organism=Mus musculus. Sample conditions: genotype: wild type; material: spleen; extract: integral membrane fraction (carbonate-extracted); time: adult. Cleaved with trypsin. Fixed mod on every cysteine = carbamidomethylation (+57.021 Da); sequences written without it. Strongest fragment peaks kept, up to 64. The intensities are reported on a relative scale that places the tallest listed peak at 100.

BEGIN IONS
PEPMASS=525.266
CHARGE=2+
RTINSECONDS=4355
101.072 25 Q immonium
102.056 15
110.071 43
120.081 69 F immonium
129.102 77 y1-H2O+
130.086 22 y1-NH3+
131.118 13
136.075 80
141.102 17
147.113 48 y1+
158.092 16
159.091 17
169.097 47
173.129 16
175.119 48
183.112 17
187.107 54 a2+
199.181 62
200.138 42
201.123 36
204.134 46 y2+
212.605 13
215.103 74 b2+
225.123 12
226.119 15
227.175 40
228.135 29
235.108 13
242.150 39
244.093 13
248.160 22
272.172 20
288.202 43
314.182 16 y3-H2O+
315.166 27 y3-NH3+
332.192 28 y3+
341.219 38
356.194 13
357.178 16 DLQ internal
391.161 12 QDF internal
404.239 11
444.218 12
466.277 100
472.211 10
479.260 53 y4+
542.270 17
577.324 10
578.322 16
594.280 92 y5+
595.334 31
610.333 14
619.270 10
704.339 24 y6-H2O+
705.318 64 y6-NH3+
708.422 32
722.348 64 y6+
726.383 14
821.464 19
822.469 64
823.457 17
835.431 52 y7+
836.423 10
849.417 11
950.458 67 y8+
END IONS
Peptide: VDLQDFQGK
Probability correct: 0.99
Formula: C46H72N12O16
Stretches of unproven order: none